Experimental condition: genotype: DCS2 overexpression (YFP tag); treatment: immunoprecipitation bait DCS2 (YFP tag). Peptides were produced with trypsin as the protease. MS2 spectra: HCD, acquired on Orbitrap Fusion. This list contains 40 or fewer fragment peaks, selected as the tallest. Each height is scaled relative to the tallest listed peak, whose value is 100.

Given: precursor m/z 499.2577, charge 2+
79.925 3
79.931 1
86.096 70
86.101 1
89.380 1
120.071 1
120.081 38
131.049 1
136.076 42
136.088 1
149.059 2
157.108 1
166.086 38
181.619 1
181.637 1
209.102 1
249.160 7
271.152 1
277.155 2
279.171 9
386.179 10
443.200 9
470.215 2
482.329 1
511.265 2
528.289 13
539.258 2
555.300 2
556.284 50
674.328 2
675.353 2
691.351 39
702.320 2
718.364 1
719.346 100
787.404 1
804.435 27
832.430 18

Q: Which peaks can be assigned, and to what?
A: 86.096 = immonium L/I, 120.081 = immonium F, 136.076 = immonium Y, 166.086 = y1, 249.160 = IY-CO internal, 271.152 = b2, 277.155 = IY internal, 279.171 = y2, 386.179 = b3, 443.200 = b4, 528.289 = a5, 539.258 = b5-NH3, 556.284 = b5, 691.351 = a6, 702.320 = b6-NH3, 719.346 = b6, 804.435 = a7, 832.430 = b7

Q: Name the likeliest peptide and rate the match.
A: RNDGIYIF (99%)